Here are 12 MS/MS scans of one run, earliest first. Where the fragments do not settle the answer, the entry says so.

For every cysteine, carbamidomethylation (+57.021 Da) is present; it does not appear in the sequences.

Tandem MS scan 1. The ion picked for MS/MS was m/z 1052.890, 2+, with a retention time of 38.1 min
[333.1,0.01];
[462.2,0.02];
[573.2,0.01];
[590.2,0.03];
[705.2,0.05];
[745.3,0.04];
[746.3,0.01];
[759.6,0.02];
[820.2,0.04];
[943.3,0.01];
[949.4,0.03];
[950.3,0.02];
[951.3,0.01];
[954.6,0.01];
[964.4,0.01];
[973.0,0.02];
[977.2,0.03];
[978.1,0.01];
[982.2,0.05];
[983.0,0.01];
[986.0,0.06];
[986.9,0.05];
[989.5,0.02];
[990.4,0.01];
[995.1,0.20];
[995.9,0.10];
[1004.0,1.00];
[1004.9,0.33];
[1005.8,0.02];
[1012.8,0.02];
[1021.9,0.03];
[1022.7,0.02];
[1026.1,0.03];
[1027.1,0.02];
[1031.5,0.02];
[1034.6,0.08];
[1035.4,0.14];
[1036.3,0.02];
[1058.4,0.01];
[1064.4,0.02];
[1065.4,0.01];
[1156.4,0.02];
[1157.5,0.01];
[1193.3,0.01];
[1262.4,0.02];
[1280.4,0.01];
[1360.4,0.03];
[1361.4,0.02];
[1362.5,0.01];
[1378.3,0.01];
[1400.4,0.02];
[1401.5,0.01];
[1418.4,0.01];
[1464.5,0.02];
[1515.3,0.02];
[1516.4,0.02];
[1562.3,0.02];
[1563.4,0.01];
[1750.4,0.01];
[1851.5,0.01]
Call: PGVTSTSDS(ph)EDEDDQEGEK - probable, 95%
Modified residues: phosphorylation on S9 | Formula: C78H122N21O45P
Assigned peaks: 333.1 = y3 | 462.2 = y4 | 590.2 = y5 | 705.2 = y6 | 820.2 = y7 | 949.4 = y8 | 1360.4 = y11 | 745.3 = b8 | 1156.4 = b11 | 1400.4 = b13 | 1515.3 = b14 | 1262.4 = y11-H3PO4 | 1464.5 = y13-H3PO4 | 995.1 = y18-H2O++ | 943.3 = b10-H3PO4 | 1058.4 = b11-H3PO4 | 1004.0 = precursor-H3PO4++ | 746.3 = b8 isotope | 950.3 = y8 isotope | 1157.5 = b11 isotope | 1361.4 = y11 isotope | 1401.5 = b13 isotope | 1516.4 = b14 isotope

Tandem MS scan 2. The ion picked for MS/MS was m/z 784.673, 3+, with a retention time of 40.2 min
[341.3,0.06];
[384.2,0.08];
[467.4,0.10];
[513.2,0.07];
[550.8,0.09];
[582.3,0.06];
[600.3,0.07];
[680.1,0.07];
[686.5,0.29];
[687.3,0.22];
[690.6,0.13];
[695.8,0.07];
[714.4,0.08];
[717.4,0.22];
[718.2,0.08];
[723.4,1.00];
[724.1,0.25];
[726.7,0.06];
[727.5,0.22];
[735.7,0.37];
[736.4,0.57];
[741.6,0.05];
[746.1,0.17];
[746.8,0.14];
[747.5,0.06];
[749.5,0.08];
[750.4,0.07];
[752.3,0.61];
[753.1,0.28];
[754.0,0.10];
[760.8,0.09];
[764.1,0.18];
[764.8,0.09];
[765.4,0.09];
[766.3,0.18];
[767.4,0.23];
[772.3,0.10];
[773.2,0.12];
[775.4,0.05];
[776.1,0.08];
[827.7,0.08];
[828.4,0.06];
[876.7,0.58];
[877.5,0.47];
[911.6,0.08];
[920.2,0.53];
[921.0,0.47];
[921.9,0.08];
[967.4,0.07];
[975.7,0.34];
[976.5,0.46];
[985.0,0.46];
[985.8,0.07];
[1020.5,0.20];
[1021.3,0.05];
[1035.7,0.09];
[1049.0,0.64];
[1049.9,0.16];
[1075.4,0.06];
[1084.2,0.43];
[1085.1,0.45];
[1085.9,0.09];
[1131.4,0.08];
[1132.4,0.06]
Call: LAAGAESPQPASGN(deam)SPSEDDRS(ph)K - possible, 45%; or LAAGAESPQ(deam)PASGNSPSEDDRS(ph)K - unlikely, 5%
Assigned peaks, assuming the first: 550.8 = y9++ | 764.1 = y14++ | 876.7 = y16++ | 920.2 = y17++ | 985.0 = y18++ | 1049.0 = y20++ | 1084.2 = y21++ | 723.4 = y21+++ | 384.2 = b5 | 513.2 = b6 | 600.3 = b7 | 1035.7 = y21-H3PO4++ | 1075.4 = y21-H2O++ | 582.3 = b7-H2O | 752.3 = precursor-H3PO4+++

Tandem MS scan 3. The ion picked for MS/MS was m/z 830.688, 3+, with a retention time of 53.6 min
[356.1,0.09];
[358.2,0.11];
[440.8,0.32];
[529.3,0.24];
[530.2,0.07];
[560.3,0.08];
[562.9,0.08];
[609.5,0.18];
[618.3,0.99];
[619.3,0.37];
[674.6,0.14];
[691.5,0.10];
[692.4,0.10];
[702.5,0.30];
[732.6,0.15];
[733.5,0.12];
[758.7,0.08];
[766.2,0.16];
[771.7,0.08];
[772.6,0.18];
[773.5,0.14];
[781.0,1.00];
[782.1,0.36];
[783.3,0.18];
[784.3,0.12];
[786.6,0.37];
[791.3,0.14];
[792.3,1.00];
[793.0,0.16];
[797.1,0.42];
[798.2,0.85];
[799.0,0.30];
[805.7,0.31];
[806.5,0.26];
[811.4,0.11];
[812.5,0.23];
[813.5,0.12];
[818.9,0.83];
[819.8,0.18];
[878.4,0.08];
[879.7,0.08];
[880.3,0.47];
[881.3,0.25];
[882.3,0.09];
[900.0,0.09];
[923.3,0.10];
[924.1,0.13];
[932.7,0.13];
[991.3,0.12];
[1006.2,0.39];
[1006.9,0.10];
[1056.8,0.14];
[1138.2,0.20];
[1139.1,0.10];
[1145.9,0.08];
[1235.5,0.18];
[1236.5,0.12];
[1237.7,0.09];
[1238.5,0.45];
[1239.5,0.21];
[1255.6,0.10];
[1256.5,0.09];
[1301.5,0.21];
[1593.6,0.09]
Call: QSYTPDHPSELPEEPSS(ph)PQER - probable, 85%; or QSYTPDHPSELPEEPS(ph)SPQER - unlikely, 15%
Modified residues: phosphorylation on S17 | Formula: C102H153N28O43P
Assigned peaks, assuming the first: 529.3 = y4 | 880.3 = y7 | 440.8 = y7++ | 1235.5 = y10 | 618.3 = y10++ | 900.0 = y15++ | 1006.2 = y17++ | 1056.8 = y18++ | 692.4 = b6 | 1255.6 = b11 | 805.7 = b14++ | 991.3 = y8-H2O | 560.3 = b5-NH3 | 811.4 = b7-H2O | 562.9 = b10-H2O++ | 932.7 = b17-H3PO4++ | 1138.2 = y19++ or y9 | 798.2 = precursor-H3PO4+++ | 530.2 = y4 isotope | 881.3 = y7 isotope | 1236.5 = y10 isotope | 1256.5 = b11 isotope

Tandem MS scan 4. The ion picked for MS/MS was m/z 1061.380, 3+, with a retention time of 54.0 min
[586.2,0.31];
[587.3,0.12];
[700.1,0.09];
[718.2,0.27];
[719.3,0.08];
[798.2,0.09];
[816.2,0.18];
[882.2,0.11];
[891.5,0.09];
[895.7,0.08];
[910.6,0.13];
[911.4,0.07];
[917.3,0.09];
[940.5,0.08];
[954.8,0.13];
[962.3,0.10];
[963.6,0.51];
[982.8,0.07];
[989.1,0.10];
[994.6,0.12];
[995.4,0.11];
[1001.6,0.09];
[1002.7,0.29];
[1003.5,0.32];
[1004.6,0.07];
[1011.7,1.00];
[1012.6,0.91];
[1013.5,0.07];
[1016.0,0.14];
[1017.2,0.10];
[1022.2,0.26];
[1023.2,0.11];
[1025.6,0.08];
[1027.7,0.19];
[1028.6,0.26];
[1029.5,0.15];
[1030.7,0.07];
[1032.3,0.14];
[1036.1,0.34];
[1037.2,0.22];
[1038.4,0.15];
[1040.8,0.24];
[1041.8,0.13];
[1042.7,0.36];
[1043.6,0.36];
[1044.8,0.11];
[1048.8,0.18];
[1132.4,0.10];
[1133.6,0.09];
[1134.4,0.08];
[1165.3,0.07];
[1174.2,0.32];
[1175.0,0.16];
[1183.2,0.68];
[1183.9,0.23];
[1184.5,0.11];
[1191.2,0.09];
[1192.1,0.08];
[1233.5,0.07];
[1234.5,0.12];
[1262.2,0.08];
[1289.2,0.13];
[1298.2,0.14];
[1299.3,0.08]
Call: ENS(ph)M(ox)EEPEEMDSQDAETTNTTEPMDHS picked at isotope +2 - possible, 55%; or ENSM(ox)EEPEEMDS(ph)QDAETTNTTEPMDHS picked at isotope +2 - unlikely, 15%; or ENS(ph)MEEPEEM(ox)DSQDAETTNTTEPMDHS picked at isotope +2 - unlikely, 10%
Assigned peaks, assuming the first: 586.2 = y5 | 917.3 = y8 | 1298.2 = b22++ | 718.2 = b6-H3PO4 | 1016.0 = b17-H2O++ | 1184.5 = b21-H3PO4++ | 798.2 = b6-H2O or y7-H2O | 816.2 = b6 or y7 | 1132.4 = y10 or b19++ | 1174.2 = b20-H2O++ or y21-H2O++ | 1183.2 = y21++ or b20++ | 587.3 = y5 isotope | 719.3 = b6-H3PO4 isotope

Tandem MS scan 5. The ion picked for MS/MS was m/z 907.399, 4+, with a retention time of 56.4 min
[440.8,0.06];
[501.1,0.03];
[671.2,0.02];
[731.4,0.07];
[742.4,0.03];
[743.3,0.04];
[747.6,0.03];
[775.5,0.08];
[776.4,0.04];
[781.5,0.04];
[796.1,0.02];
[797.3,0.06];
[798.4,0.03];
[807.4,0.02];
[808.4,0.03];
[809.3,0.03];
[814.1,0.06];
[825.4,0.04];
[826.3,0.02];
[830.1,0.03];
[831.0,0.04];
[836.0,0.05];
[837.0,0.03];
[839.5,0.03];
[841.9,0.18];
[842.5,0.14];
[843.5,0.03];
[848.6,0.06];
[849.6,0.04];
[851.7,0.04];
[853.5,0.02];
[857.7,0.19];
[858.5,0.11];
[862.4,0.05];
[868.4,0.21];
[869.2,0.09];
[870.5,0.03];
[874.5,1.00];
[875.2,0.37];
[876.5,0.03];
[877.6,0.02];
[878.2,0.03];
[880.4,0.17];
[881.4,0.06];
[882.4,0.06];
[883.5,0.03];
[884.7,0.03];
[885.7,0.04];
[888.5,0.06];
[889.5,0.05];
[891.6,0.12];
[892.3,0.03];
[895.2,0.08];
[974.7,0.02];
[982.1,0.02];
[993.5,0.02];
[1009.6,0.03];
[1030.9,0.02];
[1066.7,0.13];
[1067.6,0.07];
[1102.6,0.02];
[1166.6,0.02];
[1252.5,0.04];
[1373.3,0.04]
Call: DGQAEPAQPEQAAEAPAESSAQPNQLEPGASS(ph)PER picked at isotope +2 - likely, 70%; or DGQAEPAQPEQAAEAPAESSAQPNQLEPGAS(ph)SPER picked at isotope +2 - unlikely, 15%
Assigned peaks, assuming the first: 880.4 = y8 | 874.5 = y16++ | 1066.7 = y20++ | 1166.6 = y22++ | 501.1 = b5 | 797.3 = b8 | 862.4 = y8-H2O | 798.4 = b8 isotope | 881.4 = y8 isotope

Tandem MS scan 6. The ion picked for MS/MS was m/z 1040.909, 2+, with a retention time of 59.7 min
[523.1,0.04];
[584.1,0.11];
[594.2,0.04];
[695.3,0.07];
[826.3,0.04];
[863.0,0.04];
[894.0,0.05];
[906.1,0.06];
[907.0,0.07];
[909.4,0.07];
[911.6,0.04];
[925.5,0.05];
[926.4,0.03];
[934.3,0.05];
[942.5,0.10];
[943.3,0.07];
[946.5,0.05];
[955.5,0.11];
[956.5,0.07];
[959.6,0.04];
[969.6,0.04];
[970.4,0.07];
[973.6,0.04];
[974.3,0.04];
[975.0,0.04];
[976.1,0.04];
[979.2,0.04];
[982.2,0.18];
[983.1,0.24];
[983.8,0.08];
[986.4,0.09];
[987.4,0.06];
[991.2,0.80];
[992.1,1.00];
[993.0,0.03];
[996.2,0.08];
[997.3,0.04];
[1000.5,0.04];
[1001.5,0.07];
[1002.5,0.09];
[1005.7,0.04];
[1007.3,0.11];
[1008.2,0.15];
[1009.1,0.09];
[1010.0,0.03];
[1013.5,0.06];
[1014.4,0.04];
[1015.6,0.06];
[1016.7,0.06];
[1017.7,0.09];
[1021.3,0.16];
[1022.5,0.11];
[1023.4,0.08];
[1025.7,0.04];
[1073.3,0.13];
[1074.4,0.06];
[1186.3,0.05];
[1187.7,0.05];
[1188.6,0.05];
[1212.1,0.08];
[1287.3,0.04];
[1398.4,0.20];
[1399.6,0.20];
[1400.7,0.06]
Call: GISQS(ph)EPDLSCMTANM(ox)DK picked at isotope +1 - probable, 90%; or GIS(ph)QSEPDLSCMTANM(ox)DK picked at isotope +1 - unlikely, 5%
Modified residues: phosphorylation on S5 and oxidation on M16 | Formula: C78H131N22O36PS3
Assigned peaks, assuming the first: 523.1 = y4 | 594.2 = y5 | 695.3 = y6 | 826.3 = y7 | 986.4 = y8 | 1073.3 = y9 | 1186.3 = y10 | 1398.4 = y12 | 955.5 = y16++ | 1007.3 = b9 | 584.1 = b6-H3PO4 | 909.4 = b9-H3PO4 | 996.2 = b10-H3PO4 | 1287.3 = b12-H3PO4 | 991.2 = precursor-H3PO4++ | 987.4 = y8 isotope | 997.3 = b10-H3PO4 isotope | 1074.4 = y9 isotope | 1399.6 = y12 isotope

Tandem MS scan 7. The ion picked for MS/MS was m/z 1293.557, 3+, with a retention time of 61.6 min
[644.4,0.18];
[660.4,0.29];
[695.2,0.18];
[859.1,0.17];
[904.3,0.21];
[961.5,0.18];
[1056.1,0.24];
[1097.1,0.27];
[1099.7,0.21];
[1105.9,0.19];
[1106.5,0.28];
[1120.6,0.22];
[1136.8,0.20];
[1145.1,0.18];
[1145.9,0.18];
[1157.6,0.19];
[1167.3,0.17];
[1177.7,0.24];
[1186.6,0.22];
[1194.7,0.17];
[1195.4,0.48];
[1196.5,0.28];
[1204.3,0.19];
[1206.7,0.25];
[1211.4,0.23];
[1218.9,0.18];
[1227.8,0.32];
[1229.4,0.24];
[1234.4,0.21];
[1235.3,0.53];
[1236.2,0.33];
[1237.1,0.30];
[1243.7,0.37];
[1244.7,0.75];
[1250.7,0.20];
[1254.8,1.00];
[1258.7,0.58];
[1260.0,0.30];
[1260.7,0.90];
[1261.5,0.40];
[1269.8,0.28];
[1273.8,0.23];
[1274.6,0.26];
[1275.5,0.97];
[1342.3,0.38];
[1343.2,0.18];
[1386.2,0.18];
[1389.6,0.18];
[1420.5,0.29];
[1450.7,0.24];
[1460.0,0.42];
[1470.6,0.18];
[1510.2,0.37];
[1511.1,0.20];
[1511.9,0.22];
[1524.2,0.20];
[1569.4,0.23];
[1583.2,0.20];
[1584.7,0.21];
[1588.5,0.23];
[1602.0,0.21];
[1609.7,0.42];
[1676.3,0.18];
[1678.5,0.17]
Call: SATPATDGSATPATDGSVT(ph)PATDGSITPATDGS(ph)VTPATDR picked at isotope +1 - unlikely, 35%; or SATPATDGSATPATDGSVT(ph)PATDGSITPAT(ph)DGSVTPATDR picked at isotope +1 - unlikely, 10%; or SATPATDGSATPATDGSVT(ph)PATDGSIT(ph)PATDGSVTPATDR picked at isotope +1 - unlikely, 5%
Assigned peaks, assuming the first: 660.4 = y6 | 1145.9 = y22++ | 1195.4 = y23++ | 1460.0 = y29++ | 1510.2 = y30++ | 644.4 = b7 | 1229.4 = b14 | 1105.9 = b24++ | 1609.7 = b34++ | 1269.8 = y13-H3PO4 | 1470.6 = b17-H2O | 1450.7 = y29-H2O++ or y14-H2O | 1260.7 = precursor-H3PO4+++

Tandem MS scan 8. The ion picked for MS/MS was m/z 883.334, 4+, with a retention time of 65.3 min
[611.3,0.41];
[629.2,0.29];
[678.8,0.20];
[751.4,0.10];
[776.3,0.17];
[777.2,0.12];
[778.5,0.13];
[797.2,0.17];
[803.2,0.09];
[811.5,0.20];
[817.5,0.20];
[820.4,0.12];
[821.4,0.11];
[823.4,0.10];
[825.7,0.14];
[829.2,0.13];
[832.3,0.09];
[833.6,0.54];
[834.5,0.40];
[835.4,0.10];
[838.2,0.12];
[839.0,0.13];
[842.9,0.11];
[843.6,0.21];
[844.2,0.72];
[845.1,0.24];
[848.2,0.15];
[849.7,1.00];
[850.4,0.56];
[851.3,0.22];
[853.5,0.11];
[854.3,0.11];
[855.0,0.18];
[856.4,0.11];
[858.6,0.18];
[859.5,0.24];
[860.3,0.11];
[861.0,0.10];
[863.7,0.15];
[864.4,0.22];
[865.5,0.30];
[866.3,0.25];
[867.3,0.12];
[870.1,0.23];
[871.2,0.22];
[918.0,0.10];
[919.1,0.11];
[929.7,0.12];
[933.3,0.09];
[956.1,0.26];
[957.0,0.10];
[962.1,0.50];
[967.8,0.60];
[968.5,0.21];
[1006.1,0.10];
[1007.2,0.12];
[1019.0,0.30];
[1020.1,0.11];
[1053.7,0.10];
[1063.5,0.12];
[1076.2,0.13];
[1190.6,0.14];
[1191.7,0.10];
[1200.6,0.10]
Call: GASAATGIPLES(ph)DEDSNDNDNDLENENCMHTN picked at isotope +1 - unlikely, 25%; or GASAATGIPLES(ph)DEDSNDN(deam)DNDLENENCMHTN - unlikely, 15%; or GASAATGIPLES(ph)DEDSNDNDNDLEN(deam)ENCMHTN - unlikely, 10%; or GASAATGIPLES(ph)DEDSNDNDN(deam)DLENENCMHTN - unlikely, 10%
Assigned peaks, assuming the first: 776.3 = y6 | 1076.2 = y18++ | 629.2 = b8 | 968.5 = b11 | 611.3 = b8-H2O

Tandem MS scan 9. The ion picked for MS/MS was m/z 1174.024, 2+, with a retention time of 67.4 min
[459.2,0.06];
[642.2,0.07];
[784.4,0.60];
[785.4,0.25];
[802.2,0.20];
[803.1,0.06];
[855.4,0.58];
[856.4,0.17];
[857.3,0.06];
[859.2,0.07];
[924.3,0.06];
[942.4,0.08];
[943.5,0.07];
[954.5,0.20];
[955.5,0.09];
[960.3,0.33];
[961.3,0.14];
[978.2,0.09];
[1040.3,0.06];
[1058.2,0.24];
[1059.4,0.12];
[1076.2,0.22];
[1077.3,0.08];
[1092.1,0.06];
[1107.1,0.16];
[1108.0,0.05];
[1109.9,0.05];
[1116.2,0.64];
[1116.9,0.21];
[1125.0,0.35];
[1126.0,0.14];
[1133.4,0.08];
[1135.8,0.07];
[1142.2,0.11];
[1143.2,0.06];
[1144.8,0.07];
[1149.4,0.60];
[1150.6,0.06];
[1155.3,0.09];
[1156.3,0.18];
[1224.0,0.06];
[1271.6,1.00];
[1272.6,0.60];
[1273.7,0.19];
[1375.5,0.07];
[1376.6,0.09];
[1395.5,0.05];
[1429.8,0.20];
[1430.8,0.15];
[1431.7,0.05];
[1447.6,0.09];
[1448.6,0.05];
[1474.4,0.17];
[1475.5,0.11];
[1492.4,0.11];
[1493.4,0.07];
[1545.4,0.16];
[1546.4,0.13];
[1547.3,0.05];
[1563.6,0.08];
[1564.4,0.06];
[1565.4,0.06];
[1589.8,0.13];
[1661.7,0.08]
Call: GDVM(ox)S(ph)TACGTPGYVAPEVLAQK - likely, 65%; or GDVM(ox)ST(ph)ACGTPGYVAPEVLAQK - unlikely, 20%
Assigned peaks, assuming the first: 459.2 = y4 | 784.4 = y7 | 855.4 = y8 | 954.5 = y9 | 1271.6 = y12 | 1429.8 = y14 | 1589.8 = y15 | 1076.2 = b10 | 1492.4 = b14 | 1563.6 = b15 | 978.2 = b10-H3PO4 | 1058.2 = b10-H2O | 1155.3 = b11-H2O | 1375.5 = b13-H2O | 1474.4 = b14-H2O | 1545.4 = b15-H2O | 1125.0 = precursor-H3PO4++ | 785.4 = y7 isotope | 856.4 = y8 isotope | 955.5 = y9 isotope | 1059.4 = b10-H2O isotope | 1077.3 = b10 isotope | 1272.6 = y12 isotope | 1430.8 = y14 isotope | 1475.5 = b14-H2O isotope | 1493.4 = b14 isotope | 1546.4 = b15-H2O isotope | 1564.4 = b15 isotope

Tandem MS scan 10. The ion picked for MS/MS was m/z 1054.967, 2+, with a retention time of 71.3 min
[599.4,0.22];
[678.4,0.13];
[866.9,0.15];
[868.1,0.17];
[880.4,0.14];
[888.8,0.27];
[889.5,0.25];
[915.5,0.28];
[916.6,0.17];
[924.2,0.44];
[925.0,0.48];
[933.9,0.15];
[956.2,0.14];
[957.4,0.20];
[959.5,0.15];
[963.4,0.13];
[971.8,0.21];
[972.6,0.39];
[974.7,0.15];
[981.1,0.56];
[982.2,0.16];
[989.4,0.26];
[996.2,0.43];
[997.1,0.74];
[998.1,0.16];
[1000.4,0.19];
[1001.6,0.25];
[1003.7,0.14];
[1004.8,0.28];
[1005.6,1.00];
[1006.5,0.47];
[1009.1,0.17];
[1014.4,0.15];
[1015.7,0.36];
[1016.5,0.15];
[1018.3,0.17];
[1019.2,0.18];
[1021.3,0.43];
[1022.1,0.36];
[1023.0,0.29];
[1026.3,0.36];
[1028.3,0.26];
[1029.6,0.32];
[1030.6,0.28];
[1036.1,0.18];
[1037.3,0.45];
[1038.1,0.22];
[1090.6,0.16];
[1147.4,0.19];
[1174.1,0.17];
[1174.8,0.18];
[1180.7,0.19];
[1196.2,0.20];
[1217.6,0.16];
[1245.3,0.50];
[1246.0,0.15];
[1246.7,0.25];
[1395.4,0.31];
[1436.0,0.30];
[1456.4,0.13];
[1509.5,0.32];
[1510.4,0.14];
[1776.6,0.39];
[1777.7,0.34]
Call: EAAGGNDSSGATS(ph)PINPAVALE picked at isotope +1 - possible, 50%
Assigned peaks: 599.4 = y6 | 1090.6 = y10 | 1018.3 = b12 | 1395.4 = b15 | 1509.5 = b16 | 1776.6 = b19 | 1000.4 = b12-H2O | 1005.6 = precursor-H3PO4++ | 1510.4 = b16 isotope | 1777.7 = b19 isotope

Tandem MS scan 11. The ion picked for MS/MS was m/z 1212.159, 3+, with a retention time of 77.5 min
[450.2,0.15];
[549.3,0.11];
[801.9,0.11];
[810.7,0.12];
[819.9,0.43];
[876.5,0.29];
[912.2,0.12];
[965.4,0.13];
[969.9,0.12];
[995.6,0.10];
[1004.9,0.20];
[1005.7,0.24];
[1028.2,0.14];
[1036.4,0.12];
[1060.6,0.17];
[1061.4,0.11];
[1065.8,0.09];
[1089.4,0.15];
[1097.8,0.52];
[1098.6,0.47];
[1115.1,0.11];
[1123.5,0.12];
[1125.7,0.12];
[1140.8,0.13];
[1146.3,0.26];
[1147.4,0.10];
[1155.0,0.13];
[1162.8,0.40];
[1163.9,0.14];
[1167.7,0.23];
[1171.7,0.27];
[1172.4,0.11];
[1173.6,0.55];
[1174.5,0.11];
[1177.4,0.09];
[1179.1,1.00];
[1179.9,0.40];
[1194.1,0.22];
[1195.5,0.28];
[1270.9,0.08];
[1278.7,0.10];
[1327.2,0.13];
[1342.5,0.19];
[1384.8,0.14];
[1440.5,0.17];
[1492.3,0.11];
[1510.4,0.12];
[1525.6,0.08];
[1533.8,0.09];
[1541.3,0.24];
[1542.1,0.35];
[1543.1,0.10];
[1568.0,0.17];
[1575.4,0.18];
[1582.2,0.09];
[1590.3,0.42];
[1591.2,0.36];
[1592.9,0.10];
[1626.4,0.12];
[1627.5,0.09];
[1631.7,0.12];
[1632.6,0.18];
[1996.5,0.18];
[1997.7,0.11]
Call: LSQTAS(ph)EDS(ph)DVFGEADAIQNN(deam)GTSAEDTAVTDSK - likely, 75%; or LSQTAS(ph)EDS(ph)DVFGEADAIQN(deam)NGTSAEDTAVTDSK - unlikely, 15%
Assigned peaks, assuming the first: 450.2 = y4 | 549.3 = y5 | 965.4 = y9 | 1036.4 = y10 | 1123.5 = y11 | 1510.4 = y15 | 819.9 = y16++ | 876.5 = y17++ | 969.9 = y19++ | 1004.9 = y20++ | 1097.8 = y22++ | 1171.7 = y23++ | 1278.7 = y25++ | 1568.0 = y29++ | 1440.5 = b12 | 1060.6 = y21-H2O++ | 1195.5 = b11-H3PO4 | 1342.5 = b12-H3PO4 | 912.2 = y18++ or b8 | 1177.4 = b21++ or b10-NH3 | 1179.1 = precursor-H3PO4+++

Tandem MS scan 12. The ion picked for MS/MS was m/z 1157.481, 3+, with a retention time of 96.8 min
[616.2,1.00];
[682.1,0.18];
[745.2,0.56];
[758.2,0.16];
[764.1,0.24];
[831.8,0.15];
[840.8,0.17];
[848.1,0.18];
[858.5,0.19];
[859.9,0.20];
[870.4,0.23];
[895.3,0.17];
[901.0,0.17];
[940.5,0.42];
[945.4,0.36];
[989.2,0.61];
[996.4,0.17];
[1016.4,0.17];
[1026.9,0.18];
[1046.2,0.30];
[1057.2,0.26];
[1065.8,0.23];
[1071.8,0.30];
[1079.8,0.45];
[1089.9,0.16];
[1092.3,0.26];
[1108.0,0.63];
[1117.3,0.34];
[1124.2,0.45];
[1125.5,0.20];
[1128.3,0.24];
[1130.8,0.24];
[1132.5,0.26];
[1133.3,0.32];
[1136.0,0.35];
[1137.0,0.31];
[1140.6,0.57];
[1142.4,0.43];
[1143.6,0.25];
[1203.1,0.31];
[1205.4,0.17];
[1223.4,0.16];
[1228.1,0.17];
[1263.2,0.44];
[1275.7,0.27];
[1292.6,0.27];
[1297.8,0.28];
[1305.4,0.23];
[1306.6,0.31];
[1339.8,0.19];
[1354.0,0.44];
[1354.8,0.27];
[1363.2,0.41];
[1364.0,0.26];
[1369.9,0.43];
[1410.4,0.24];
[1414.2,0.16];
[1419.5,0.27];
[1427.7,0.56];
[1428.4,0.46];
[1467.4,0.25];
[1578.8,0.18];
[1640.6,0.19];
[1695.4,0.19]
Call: DTVNNVDTS(ph)SSDFTMLQEMEEASLEPENEK picked at isotope +1 - unlikely, 25%; or DTVNNVDTSS(ph)SDFTMLQEMEEASLEPENEK picked at isotope +1 - unlikely, 20%; or DTVNNVDTSSS(ph)DFTMLQEMEEASLEPENEK picked at isotope +1 - unlikely, 20%; or DTVNNVDT(ph)SSSDFTMLQEMEEASLEPENEK picked at isotope +1 - unlikely, 10%
Assigned peaks, assuming the first: 616.2 = y5 | 745.2 = y6 | 858.5 = y7 | 945.4 = y8 | 1016.4 = y9 | 1414.2 = y24++ | 758.2 = b7 | 848.1 = b15++ | 1263.2 = b22++ | 1363.2 = b24++ | 1427.7 = b25++ | 895.3 = b16-H2O++ | 1354.0 = b24-H2O++

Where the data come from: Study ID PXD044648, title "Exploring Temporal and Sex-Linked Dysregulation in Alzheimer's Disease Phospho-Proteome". In terms of species, the sample is from Mus musculus. Global hippocampal phosphoproteome profiling of the 5XFAD familial Alzheimer's disease mouse model versus wild-type mice across three ages (three, six and nine months) with equal numbers of males and females. These runs belong to the nine-month time point. Sample details: material: hippocampus; time: 9 months of age; extract: TiO2-enriched phosphopeptides. Cleaved with trypsin. Spectra were recorded on LTQ Orbitrap Elite using CID fragmentation. Fragment tolerance: 0.5 m/z.